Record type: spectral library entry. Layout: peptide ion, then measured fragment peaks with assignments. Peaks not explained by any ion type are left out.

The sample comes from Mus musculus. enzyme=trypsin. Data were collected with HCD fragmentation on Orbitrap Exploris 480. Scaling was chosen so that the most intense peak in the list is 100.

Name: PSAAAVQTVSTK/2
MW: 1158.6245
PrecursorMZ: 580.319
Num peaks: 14
129.103 100 y(1)-18
147.113 63 y(1)
157.098 49 a(2)
185.092 58 b(2)
238.119 43 b(3)-18
256.130 51 b(3)
327.168 31 b(4)
646.330 36 y(6)-17
663.367 31 y(6)
762.434 43 y(7)
833.486 60 y(8)
904.504 61 y(9)
975.542 73 y(10)
1062.580 93 y(11)
Conf.: 99%

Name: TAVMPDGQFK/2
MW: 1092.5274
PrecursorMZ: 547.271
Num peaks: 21
120.081 9 immonium F
129.102 13 y(1)-18
130.086 4 y(1)-17
143.117 2 internal AV-28
145.097 38 a(2)
147.113 9 y(1)
171.112 3 internal AV
173.092 67 b(2)
203.121 13 internal VM-28
231.117 5 internal VM
272.161 45 b(3)
294.180 4 y(2)
346.175 18 y(6)^2+
398.167 8 internal PDGQ
411.695 4 y(7)^2+
479.261 16 y(4)
545.237 5 internal PDGQF
594.291 7 y(5)
691.341 100 y(6)
822.381 42 y(7)
921.452 24 y(8)
Conf.: 99%

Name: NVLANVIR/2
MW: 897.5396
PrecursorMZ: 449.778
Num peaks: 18
157.134 2 internal LA-28
175.119 10 y(1)
185.129 2 internal LA
185.165 4 internal VL-28
186.124 76 a(2)
213.160 2 internal VL
214.119 28 b(2)
271.176 1 y(2)-17
285.157 1 internal ANV
288.203 4 y(2)
299.171 2 internal LAN
327.203 6 b(3)
370.243 2 y(3)-17
387.271 3 y(3)
398.244 4 b(4)
501.315 11 y(4)
572.352 50 y(5)
685.436 100 y(6)
Conf.: 99%

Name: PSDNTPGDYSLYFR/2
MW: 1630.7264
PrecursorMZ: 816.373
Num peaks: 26
120.081 3 immonium F
136.076 5 immonium Y
157.097 6 a(2)
175.119 6 y(1)
185.092 8 b(2)
201.124 5 internal SL
282.109 3 b(3)-18
300.119 8 b(3)
322.188 3 y(2)
414.161 10 b(4)
485.252 4 y(3)
487.215 5 a(5)
497.200 16 b(5)-18
498.187 10 b(5)-17
515.207 11 b(5)
559.271 6 y(9)^2+
685.370 3 y(5)
807.366 12 precursor-18^2+
807.863 15 precursor-17^2+
848.434 15 y(6)
1020.481 8 y(8)
1117.532 100 y(9)
1218.578 10 y(10)
1332.612 6 y(11)
1447.652 7 y(12)
1534.678 9 y(13)
Conf.: 99%

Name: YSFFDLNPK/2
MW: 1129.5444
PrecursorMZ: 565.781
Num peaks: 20
120.081 72 immonium F
129.102 13 y(1)-18
130.087 6 y(1)-17
136.076 100 immonium Y
147.113 14 y(1)
223.108 30 a(2)
226.155 4 y(2)-18
233.092 6 b(2)-18
244.166 21 y(2)
251.104 17 b(2)
341.182 5 y(3)-17
358.210 8 y(3)
380.161 7 b(3)-18
410.172 5 internal FFD
440.730 4 y(7)^2+
471.291 11 y(4)
586.322 22 y(5)
733.388 39 y(6)
880.459 37 y(7)
967.492 34 y(8)
Conf.: 99%